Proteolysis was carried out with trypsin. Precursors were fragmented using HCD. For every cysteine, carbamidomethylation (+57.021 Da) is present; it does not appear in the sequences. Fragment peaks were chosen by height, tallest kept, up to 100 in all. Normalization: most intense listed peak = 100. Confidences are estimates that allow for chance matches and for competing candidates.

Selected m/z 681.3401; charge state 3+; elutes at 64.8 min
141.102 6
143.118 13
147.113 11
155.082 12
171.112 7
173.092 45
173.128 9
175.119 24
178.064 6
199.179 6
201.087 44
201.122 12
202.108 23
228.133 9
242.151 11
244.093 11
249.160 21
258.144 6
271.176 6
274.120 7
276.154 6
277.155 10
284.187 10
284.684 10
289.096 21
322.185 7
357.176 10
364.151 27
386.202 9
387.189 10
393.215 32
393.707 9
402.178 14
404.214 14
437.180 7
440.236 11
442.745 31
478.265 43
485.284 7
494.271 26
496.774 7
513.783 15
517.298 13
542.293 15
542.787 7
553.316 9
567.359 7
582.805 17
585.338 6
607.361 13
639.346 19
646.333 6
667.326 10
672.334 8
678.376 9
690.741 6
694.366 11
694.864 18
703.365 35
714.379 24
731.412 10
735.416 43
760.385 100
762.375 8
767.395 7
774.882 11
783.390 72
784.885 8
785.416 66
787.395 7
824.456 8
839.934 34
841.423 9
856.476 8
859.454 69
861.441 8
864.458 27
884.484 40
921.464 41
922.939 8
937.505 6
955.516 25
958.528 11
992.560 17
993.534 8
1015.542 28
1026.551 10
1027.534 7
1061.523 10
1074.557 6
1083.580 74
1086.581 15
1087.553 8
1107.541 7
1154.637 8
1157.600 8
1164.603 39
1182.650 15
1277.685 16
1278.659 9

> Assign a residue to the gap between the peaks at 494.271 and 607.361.
A residue mass of 113.084, that of leucine or isoleucine (L/I), matches the observed gap of 113.090.

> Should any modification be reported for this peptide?
Negative.

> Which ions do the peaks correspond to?
175.119 y1 | 322.185 y2 | 494.271 y4 | 607.361 y5 | 735.416 y7 | 864.458 y8 | 992.560 y9 | 1164.603 y11 | 582.805 y11++ | 1277.685 y12 | 639.346 y12++ | 783.390 y14++ | 839.934 y15++ | 921.464 y16++ | 201.087 b2 | 364.151 b3 | 694.366 y13-H2O++ | 694.864 y13-NH3++ | 173.092 a2 | 242.151 GAL internal | 386.202 KEGA internal | 402.178 LCQ internal

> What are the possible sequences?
{"AEYLCQIGDKEGALTAFR": 0.99}
Looks chimeric with: RLSVEEAVAAGVVGGEIQEK/3 at m/z 681.04, with 147.113 y1 | 276.154 y2 | 404.214 y3 | 517.298 y4 | 585.338 b5 | 703.365 y6 | 714.379 b6 | 760.385 y7 | 785.416 b7 | 859.454 y8 | 884.484 b8 | 955.516 b9 | 1015.542 y10 | 1083.580 b11 | 1086.581 y11 | 1182.650 b12